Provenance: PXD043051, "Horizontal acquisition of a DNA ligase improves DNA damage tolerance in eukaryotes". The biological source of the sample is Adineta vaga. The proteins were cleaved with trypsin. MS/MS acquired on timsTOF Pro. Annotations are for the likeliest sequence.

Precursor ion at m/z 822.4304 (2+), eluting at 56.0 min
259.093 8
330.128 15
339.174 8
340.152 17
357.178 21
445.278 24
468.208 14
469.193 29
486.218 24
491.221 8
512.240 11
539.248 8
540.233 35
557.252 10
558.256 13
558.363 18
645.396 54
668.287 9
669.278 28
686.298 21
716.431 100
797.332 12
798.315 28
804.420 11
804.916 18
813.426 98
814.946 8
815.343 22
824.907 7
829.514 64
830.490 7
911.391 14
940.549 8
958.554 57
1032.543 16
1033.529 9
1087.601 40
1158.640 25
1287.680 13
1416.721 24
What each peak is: [(445.278, "y4"), (558.363, "y5"), (645.396, "y6"), (716.431, "y7"), (829.514, "y8"), (958.554, "y9"), (1087.601, "y10"), (1158.640, "y11"), (1287.680, "y12"), (1416.721, "y13"), (357.178, "b3"), (486.218, "b4"), (557.252, "b5"), (686.298, "b6"), (815.343, "b7"), (940.549, "y9-H2O"), (340.152, "b3-NH3"), (468.208, "b4-H2O"), (469.193, "b4-NH3"), (539.248, "b5-H2O"), (540.233, "b5-NH3"), (668.287, "b6-H2O"), (669.278, "b6-NH3"), (797.332, "b7-H2O"), (798.315, "b7-NH3"), (911.391, "b8-NH3"), (813.426, "prec-H2O^2"), (259.093, "int(EE)"), (330.128, "int(EEA)")]
Best candidate: QVEEAEEIASLNLAK [99%]
Modifications: none
Precursor error: +3.0 ppm
Intensity explained: 88%
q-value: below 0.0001
Residues the ladder does not order: Q1-V2, N12-K15